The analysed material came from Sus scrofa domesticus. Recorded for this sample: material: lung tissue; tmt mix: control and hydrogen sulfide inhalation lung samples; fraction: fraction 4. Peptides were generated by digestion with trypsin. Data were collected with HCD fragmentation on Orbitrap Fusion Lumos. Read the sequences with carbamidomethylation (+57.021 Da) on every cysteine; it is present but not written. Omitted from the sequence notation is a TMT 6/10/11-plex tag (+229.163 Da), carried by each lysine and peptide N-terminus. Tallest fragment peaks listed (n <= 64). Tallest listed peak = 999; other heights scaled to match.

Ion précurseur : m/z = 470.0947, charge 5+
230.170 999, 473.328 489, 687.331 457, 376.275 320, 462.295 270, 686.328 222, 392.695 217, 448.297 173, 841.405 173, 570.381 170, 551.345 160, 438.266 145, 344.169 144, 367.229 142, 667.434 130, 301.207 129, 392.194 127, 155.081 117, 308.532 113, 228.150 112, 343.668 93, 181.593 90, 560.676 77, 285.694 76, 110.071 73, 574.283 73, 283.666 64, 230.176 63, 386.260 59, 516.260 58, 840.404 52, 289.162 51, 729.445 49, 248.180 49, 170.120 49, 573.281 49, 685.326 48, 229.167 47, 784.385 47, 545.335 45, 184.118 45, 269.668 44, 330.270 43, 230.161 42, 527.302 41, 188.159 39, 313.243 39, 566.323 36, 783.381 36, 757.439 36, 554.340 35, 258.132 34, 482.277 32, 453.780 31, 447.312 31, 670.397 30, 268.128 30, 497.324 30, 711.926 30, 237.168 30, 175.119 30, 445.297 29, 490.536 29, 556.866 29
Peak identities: 376.275 y1 | 473.328 y2 | 237.168 y2(2+) | 570.381 y3 | 285.694 y3(2+) | 667.434 y4 | 367.229 b1 | 184.118 b1(2+) | 438.266 b2 | 566.323 b3 | 283.666 b3(2+) | 462.295 b4(2+) | 308.532 b4(3+) | 554.340 b6(2+) | 560.676 b9(3+) | 453.780 b4-NH3(2+) | 545.335 b6-H2O(2+) | 757.439 internal PSQSK | 110.071 immonium H | 230.170 whole tag
Proposed sequence: HAQKPSQSKPPPK
Confidence in the match: very strong
Molecular formula: C95[13C]16H184N24[15N]4O26
Calculated monoisotopic mass: 2345.4355 Da
Mass error: +0.7 ppm
Backbone bonds with an ion: 9 of 12
Protein's organism: Sus scrofa